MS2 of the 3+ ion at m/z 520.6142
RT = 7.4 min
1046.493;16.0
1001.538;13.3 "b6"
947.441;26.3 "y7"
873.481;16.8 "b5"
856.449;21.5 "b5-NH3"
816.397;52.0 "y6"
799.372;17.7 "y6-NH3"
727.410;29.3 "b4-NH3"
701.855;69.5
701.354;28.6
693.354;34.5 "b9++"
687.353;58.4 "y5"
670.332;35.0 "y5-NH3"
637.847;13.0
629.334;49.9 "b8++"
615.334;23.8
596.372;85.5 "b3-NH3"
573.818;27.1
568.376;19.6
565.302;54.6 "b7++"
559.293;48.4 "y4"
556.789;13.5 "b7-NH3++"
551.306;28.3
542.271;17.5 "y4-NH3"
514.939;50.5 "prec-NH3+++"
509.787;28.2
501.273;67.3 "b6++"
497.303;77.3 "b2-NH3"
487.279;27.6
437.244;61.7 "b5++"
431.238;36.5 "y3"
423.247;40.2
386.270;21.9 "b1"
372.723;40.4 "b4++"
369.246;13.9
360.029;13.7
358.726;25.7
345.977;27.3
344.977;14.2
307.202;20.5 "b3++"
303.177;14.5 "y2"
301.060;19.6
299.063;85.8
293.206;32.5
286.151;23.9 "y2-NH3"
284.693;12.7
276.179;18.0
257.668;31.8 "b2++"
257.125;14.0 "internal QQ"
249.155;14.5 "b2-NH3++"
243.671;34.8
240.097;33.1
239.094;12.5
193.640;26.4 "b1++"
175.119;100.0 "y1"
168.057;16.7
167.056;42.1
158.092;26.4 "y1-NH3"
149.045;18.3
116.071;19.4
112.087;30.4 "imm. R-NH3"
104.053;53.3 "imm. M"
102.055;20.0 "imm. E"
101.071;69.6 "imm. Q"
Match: [TMT6plex]-RQVMEQQQQR
Chance of being right: 99%
Competing matches: none found
Formula: C60[13C]4H111N22[15N]O20S
Theoretical neutral mass: 1558.8201 Da
Bonds covered: 9 of 9
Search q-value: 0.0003
Observed mass: 1558.821 Da
Residues the ladder does not order: none

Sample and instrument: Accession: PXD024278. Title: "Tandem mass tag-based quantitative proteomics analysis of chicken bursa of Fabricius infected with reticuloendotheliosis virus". In terms of species, the sample is from Gallus gallus. The study examines how reticuloendotheliosis virus infection changes the proteome of the chicken bursa of Fabricius over time. Uninfected control chickens were compared with chickens 7, 14, 21 and 28 days after intraperitoneal infection, three chickens per group, using TMT labelling with all groups pooled in each multiplexed set. Recorded for this sample: strain: specific-pathogen-free chicken; material: bursa of Fabricius; fraction: 8. Protein digestion was performed with trypsin. For these measurements the instrument was Q Exactive Plus and fragmentation was done by HCD.